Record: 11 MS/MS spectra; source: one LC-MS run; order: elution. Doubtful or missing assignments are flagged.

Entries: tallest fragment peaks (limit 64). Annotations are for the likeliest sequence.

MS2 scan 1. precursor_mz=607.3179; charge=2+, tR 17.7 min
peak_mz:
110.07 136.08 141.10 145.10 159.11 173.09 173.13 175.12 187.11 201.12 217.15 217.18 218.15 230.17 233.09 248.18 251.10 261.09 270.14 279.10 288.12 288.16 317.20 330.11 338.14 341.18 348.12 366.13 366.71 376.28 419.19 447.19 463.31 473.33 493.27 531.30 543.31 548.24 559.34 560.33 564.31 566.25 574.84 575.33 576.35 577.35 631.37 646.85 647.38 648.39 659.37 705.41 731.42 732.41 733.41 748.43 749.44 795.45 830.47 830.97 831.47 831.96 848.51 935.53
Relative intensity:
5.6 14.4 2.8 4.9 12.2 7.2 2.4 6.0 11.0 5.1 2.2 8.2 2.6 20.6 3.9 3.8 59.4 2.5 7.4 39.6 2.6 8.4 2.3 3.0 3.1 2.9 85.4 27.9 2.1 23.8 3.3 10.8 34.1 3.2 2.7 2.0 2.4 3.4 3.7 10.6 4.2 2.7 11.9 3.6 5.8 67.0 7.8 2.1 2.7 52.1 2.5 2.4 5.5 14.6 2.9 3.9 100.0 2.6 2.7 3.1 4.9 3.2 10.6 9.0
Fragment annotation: 376.28: y1, 463.31: y2, 577.35: y3, 648.39: y4, 749.44: y5, 848.51: y6, 935.53: y7, 279.10: b2, 366.13: b3, 566.25: b5, 559.34: y3-H2O, 560.33: y3-NH3, 631.37: y4-NH3, 731.42: y5-H2O, 732.41: y5-NH3, 366.71: y5-NH3++, 831.47: y6-NH3, 261.09: b2-H2O, 348.12: b3-H2O, 447.19: b4-H2O, 548.24: b5-H2O, 251.10: a2, 338.14: a3, 145.10: int. TA-CO, 159.11: int. SV-CO, 173.09: int. TA, 173.13: int. VT-CO, 187.11: int. SV, 201.12: int. VT, 270.14: int. SVT-H2O, 288.16: int. SVT, 136.08: imm. Y, 230.17: tag ion
Top candidate: DYSVTANSK[TMT6plex]
Certainty: 99%
Close rivals: n/a
Elemental formula: C49[13C]4H85N12[15N]O19
Error: +1.9 ppm

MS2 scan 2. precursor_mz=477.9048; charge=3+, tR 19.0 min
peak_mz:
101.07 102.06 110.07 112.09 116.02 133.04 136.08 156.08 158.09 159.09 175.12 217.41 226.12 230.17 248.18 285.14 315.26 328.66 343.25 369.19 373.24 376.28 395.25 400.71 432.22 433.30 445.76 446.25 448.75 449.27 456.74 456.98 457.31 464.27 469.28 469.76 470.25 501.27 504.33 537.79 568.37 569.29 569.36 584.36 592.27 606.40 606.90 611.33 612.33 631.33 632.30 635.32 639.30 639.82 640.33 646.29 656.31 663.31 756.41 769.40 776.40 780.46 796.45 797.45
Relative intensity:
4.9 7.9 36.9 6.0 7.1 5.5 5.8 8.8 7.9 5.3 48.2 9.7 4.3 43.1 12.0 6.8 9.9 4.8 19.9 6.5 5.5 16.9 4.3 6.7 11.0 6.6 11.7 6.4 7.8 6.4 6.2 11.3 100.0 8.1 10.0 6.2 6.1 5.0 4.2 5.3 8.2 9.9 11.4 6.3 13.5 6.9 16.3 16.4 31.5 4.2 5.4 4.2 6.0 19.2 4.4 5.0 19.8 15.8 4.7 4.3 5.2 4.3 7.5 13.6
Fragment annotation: 175.12: y1, 432.22: y3, 285.14: y4++, 656.31: y5, 328.66: y5++, 769.40: y6, 592.27: b2, 663.31: b3, 776.40: b4, 158.09: y1-NH3, 635.32: a3, 101.07: imm. Q, 102.06: imm. E, 110.07: imm. H, 112.09: imm. R-NH3, 133.04: imm. C(cam), 159.09: imm. W, 230.17: tag ion
Top candidate: [TMT6plex]-W[Oxidation]C[Carbamidomethyl]ALSHQER
Certainty: 90%
Close rivals: n/a
Elemental formula: C58[13C]4H95N18[15N]O18S
Error: -0.1 ppm

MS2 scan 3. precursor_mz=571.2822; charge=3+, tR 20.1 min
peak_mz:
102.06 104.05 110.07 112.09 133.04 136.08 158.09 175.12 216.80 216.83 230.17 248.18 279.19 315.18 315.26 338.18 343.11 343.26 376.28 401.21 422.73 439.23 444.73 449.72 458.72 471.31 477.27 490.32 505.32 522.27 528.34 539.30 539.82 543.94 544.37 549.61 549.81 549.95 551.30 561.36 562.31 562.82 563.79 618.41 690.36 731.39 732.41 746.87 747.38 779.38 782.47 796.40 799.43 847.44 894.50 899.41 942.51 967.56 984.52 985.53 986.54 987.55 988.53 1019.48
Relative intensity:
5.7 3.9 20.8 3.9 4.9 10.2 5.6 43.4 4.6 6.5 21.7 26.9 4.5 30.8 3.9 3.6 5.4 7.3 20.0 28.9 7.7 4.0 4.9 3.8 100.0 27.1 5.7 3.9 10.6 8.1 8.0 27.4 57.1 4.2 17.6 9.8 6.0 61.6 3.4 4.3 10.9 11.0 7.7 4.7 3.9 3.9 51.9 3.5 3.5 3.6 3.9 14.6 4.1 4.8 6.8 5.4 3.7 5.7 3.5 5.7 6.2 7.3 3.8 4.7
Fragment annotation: 175.12: y1, 338.18: y2, 439.23: y3, 796.40: y6, 315.18: b3++, 401.21: b5++, 458.72: b6++, 563.79: b8++, 158.09: y1-NH3, 522.27: y4-CH4SO, 732.41: y6-CH4SO, 779.38: y6-NH3, 1019.48: y9-CH4SO, 899.41: b6-NH3, 449.72: b6-H2O++, 549.95: prec-CH4SO+++, 104.05: imm. M, 112.09: imm. R-NH3, 136.08: imm. Y, 230.17: tag ion
Top candidate: [TMT6plex]-RQN[Deamidated]GDDPLM[Oxidation]TYR
Certainty: 90%
Close rivals: [TMT6plex]-RQ[Deamidated]NGDDPLM[Oxidation]TYR 5%
Positional isomers that this scan does not fully resolve.
Elemental formula: C68[13C]4H115N20[15N]O25S
Error: +2.9 ppm

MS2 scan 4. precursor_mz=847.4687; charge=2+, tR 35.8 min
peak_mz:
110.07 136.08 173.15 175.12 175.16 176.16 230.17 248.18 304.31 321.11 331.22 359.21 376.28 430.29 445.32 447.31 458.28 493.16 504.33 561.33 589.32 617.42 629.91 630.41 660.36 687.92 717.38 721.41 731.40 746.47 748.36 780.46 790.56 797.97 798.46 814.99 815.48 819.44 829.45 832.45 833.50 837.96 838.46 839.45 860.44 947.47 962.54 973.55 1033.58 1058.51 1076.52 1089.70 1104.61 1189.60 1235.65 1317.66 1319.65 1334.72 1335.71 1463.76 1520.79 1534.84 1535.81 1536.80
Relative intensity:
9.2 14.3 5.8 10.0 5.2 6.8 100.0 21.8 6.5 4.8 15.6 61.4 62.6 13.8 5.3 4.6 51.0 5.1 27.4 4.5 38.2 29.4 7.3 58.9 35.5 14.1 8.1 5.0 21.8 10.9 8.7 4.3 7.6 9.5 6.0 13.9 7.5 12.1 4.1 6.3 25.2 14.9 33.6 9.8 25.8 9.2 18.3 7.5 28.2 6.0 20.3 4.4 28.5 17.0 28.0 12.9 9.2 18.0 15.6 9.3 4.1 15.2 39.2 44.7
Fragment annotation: 376.28: y1, 504.33: y2, 617.42: y3, 746.47: y4, 833.50: y5, 962.54: y6, 1033.58: y7, 1104.61: y8, 1235.65: y9, 1334.72: y10, 359.21: b1, 458.28: b2, 589.32: b3, 660.36: b4, 731.40: b5, 860.44: b6, 947.47: b7, 1076.52: b8, 1189.60: b9, 1317.66: b10, 815.48: y5-H2O, 1058.51: b8-H2O, 331.22: a1, 430.29: a2, 561.33: a3, 837.96: prec-H2O++, 838.46: prec-NH3++, 230.17: tag ion
Top candidate: [TMT6plex]-EVMAAESELQK[TMT6plex] selected as M+1
Certainty: 99%
Close rivals: n/a
Elemental formula: C67[13C]8H127N15[15N]2O24S

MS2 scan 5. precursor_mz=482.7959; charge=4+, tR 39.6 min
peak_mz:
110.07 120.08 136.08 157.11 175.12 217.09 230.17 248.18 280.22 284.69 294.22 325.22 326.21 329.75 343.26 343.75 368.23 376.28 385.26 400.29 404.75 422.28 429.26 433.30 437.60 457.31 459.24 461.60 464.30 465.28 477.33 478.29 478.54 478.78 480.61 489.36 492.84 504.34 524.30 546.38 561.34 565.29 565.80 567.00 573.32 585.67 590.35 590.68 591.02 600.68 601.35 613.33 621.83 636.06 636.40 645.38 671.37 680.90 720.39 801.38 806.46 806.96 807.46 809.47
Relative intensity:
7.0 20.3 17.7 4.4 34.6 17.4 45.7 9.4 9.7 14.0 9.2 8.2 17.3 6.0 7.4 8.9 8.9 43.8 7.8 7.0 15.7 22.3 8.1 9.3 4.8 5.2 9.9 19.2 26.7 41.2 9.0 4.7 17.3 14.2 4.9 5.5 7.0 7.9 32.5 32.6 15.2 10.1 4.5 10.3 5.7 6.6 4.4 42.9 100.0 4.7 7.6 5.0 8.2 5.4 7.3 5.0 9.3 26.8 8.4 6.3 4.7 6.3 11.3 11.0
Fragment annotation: 376.28: y1, 489.36: y2, 546.38: y3, 565.29: y8++, 621.83: y9++, 671.37: y10++, 294.22: b1++, 343.75: b2++, 400.29: b3++, 457.31: b4++, 492.84: b5++, 720.39: b9++, 613.33: y9-NH3++, 478.29: prec-H2O++++, 478.54: prec-NH3++++, 120.08: imm. F, 230.17: tag ion
Top candidate: [TMT6plex]-K[TMT6plex]VINAFNDGLK[TMT6plex] plus a sodium ion in place of a proton (+21.982 Da), site not determined
Certainty: 90%
Close rivals: n/a

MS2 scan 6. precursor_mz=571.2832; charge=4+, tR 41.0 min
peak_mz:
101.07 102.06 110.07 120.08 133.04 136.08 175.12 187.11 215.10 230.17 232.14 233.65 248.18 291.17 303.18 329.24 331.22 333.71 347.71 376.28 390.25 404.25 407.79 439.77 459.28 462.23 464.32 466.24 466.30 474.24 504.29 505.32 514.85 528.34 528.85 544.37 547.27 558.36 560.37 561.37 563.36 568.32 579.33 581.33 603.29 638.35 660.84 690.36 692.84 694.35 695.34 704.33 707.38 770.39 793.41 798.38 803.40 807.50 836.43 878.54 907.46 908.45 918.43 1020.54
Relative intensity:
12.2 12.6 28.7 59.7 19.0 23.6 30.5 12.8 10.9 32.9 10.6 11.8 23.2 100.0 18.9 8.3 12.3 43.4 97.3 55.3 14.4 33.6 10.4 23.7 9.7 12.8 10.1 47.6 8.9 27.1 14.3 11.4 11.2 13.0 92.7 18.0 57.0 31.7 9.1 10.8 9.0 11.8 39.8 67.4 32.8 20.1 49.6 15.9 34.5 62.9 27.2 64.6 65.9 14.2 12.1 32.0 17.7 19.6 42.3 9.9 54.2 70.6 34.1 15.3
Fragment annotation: 175.12: y1, 331.22: y2, 692.84: y11++, 462.23: y11+++, 581.33: b3, 638.35: b4, 798.38: b5, 918.43: b14++, 660.84: y11-CH4SO++, 770.39: a5, 102.06: imm. E, 110.07: imm. H, 120.08: imm. F, 133.04: imm. C(cam), 230.17: tag ion
Top candidate: [TMT6plex]-FFGGC[Carbamidomethyl]VPEM[Oxidation]VLTHDDRR selected as M+1
Certainty: 50%
Close rivals: [TMT6plex]-FFGGC[Carbamidomethyl]VP[Oxidation]EMVLTHDDRR selected as M+1 10%; something else 40%
Positional isomers that this scan does not fully resolve.

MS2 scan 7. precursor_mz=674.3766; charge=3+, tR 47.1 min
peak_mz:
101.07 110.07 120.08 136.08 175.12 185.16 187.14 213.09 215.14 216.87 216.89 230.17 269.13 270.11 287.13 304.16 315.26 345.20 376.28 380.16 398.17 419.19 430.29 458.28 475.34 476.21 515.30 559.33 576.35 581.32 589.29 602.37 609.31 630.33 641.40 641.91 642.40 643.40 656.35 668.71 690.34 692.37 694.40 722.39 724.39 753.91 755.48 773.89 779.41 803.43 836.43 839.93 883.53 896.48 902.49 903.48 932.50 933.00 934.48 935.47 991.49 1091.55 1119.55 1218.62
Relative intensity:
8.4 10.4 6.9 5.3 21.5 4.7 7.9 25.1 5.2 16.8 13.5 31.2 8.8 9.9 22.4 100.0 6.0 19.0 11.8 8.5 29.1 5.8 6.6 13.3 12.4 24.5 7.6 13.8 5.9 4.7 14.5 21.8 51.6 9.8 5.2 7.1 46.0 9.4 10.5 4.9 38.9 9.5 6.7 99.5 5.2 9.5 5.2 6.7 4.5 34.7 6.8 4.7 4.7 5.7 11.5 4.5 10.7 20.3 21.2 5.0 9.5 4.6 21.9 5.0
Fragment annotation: 175.12: y1, 642.40: y6, 755.48: y7, 883.53: y8, 692.37: b4, 779.41: b5, 836.43: b6, 656.35: y13-NH3++, 1119.55: b9-H2O, 101.07: imm. Q, 136.08: imm. Y, 230.17: tag ion
Top candidate: [TMT6plex]-YDLASGATEQLPLSGLR selected as M+1
Certainty: 50%
Close rivals: something else 50%

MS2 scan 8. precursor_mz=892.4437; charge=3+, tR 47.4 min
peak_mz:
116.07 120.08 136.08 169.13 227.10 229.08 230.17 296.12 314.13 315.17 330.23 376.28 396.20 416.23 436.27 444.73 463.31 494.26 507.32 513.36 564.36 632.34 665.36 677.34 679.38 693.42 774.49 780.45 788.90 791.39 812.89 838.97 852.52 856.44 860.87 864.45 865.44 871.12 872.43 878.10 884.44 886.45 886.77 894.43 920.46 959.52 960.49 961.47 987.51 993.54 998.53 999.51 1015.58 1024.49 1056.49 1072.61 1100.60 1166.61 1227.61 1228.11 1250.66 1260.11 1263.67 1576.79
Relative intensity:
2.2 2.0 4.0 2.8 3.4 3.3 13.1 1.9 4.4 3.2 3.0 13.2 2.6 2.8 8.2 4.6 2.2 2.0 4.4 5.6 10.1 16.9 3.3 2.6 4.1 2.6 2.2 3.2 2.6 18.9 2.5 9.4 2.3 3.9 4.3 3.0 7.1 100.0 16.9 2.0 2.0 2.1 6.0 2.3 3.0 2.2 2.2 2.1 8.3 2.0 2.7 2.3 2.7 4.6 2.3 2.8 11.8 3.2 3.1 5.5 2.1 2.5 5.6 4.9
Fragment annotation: -
Top candidate: none found

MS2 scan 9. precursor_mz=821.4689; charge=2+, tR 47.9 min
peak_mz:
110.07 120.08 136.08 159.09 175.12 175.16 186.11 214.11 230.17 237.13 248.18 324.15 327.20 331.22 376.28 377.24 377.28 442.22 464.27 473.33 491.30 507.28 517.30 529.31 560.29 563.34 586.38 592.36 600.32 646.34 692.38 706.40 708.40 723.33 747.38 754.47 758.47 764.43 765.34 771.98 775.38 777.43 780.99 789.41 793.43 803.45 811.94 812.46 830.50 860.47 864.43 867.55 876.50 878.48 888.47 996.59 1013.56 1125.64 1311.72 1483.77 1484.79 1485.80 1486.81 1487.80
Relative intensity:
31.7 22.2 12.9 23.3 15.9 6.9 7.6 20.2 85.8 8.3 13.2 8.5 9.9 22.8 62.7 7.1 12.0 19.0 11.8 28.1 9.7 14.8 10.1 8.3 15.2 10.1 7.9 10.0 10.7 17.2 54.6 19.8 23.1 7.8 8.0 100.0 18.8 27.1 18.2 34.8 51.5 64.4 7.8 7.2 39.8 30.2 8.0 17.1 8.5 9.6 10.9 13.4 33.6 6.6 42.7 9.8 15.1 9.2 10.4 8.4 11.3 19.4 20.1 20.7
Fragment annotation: 376.28: y1, 586.38: y3, 754.47: y5, 867.55: y6, 996.59: y7, 1125.64: y8, 1311.72: y9, 331.22: b1, 517.30: b2, 646.34: b3, 775.38: b4, 888.47: b5, 747.38: a4, 860.47: a5, 812.46: prec-H2O++, 159.09: imm. W, 230.17: tag ion
Top candidate: [TMT6plex]-TWEEIPALD[Dehydrated]K[TMT6plex]
Certainty: 55%
Close rivals: something else 45%

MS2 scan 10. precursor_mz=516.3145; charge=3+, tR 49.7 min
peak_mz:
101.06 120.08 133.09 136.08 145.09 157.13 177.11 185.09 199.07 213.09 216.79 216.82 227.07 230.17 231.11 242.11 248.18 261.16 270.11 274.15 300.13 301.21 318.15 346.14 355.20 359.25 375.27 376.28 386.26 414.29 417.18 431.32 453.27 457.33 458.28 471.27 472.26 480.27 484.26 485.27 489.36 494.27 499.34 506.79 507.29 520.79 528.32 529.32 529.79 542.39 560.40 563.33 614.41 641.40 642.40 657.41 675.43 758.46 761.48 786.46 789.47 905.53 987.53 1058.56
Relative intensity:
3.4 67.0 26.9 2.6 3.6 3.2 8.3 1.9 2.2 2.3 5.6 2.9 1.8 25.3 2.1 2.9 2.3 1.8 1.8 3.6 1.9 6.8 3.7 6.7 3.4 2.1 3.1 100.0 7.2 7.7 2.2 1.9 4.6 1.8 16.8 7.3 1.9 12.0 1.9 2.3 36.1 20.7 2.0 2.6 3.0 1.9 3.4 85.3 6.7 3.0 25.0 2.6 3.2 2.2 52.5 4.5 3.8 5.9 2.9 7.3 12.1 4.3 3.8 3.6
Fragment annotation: 376.28: y1, 489.36: y2, 560.40: y3, 675.43: y4, 758.46: y5, 905.53: y6, 453.27: y6++, 301.21: b1, 414.29: b2, 529.32: b3, 642.40: b4, 789.47: b5, 987.53: b7, 359.25: y1-NH3, 542.39: y3-H2O, 657.41: y4-H2O, 614.41: a4, 761.48: a5, 199.07: int. T[Dehydrated]D, 231.11: int. FT[Dehydrated], 261.16: int. LF, 270.11: int. T[Dehydrated]DA, 346.14: int. FT[Dehydrated]D, 417.18: int. FT[Dehydrated]DA, 120.08: imm. F, 230.17: tag ion
Top candidate: [TMT6plex]-AIDLFT[Dehydrated]DAIK[TMT6plex]
Certainty: 70%
Close rivals: [TMT6plex]-AIDLFTD[Dehydrated]AIK[TMT6plex] 20%
Positional isomers that this scan does not fully resolve.

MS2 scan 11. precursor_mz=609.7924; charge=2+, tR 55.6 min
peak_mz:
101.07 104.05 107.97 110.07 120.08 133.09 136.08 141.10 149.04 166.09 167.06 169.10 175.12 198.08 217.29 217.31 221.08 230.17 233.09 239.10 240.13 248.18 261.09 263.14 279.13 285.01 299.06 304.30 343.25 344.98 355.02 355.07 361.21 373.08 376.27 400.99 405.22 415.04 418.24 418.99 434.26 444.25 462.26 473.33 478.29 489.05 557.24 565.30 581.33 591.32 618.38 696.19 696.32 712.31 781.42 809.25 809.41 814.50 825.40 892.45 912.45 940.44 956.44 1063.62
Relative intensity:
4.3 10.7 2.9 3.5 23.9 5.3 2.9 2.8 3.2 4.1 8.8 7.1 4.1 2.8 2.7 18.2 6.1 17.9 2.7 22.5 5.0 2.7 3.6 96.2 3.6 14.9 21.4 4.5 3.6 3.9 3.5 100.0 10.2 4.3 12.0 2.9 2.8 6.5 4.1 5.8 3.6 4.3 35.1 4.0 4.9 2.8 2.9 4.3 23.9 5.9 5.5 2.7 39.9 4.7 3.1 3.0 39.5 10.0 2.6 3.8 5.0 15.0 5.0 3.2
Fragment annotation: 166.09: y1, 263.14: y2, 696.32: b4, 809.41: b5, 956.44: b6, 892.45: b6-CH4SO, 781.42: a5, 104.05: imm. M, 120.08: imm. F, 136.08: imm. Y, 230.17: tag ion
Top candidate: [TMT6plex]-GYMDLM[Oxidation]PF
Certainty: 95%
Close rivals: n/a
Elemental formula: C53[13C]4H84N9[15N]O15S2
Error: +3.2 ppm

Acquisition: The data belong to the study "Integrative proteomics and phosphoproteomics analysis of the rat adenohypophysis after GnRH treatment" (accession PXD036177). The sample was taken from Rattus norvegicus. Sample details: material: adenohypophysis; multiplexed conditions: negative control and GnRH (gonadorelin) treated. Proteolytic enzyme: trypsin. Instrument: Q Exactive HF; fragmentation: HCD.